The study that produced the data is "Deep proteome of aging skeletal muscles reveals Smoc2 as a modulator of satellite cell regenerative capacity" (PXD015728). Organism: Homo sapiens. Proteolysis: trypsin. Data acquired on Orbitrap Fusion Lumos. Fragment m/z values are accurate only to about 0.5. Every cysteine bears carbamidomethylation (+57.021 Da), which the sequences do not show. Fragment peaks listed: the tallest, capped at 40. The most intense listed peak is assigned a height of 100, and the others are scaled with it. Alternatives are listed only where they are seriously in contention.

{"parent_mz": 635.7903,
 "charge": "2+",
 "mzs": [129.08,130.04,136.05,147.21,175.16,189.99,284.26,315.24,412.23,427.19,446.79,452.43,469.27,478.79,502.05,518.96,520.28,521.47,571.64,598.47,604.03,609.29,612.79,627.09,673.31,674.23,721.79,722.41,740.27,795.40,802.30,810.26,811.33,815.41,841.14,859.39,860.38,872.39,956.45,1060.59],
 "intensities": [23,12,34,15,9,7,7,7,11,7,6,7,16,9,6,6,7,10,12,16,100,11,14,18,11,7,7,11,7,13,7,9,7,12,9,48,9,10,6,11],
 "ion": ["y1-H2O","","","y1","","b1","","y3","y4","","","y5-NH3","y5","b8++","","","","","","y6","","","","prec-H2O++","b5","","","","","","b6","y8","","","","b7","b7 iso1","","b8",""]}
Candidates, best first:
* [+42.0106]-M[+15.9949]DRPDEGPPAK, confident, 99%
Mods: acetylation on the N-terminus and oxidation on M1 | Elemental formula: C52H83N15O20S | Calculated monoisotopic mass: 1269.5660 Da | Precursor error: +0.1 ppm | Bonds covered: 7 of 10 | Protein's organism: Homo sapiens | Measured neutral mass: 1269.566 Da | Stretches of unproven order: D2-R3, P4-D5, P9-A10